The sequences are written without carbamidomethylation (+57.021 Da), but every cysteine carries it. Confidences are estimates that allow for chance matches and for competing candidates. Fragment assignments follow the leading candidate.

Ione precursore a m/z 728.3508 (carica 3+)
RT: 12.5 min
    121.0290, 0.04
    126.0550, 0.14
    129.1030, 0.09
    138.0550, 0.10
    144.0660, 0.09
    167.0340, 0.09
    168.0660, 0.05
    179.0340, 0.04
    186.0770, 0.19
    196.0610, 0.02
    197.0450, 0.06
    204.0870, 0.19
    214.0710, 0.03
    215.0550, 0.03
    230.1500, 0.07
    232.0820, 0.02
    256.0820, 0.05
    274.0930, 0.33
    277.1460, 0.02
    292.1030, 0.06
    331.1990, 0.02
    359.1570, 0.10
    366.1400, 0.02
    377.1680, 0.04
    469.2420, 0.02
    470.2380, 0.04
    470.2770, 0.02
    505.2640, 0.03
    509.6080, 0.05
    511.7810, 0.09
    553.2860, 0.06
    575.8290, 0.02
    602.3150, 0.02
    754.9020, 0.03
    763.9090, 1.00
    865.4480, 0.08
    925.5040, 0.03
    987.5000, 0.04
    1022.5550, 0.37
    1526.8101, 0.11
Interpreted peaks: nothing assigned
Best match: unidentified

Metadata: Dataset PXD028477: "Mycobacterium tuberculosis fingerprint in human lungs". The study covers Homo sapiens and Mycobacterium tuberculosis H37Rv. Conditions of this sample: material: exhaled breath condensate; extract: total protein, trypsin digest. The proteins had been digested by trypsin. Mass spectrometer used: Q Exactive HF-X.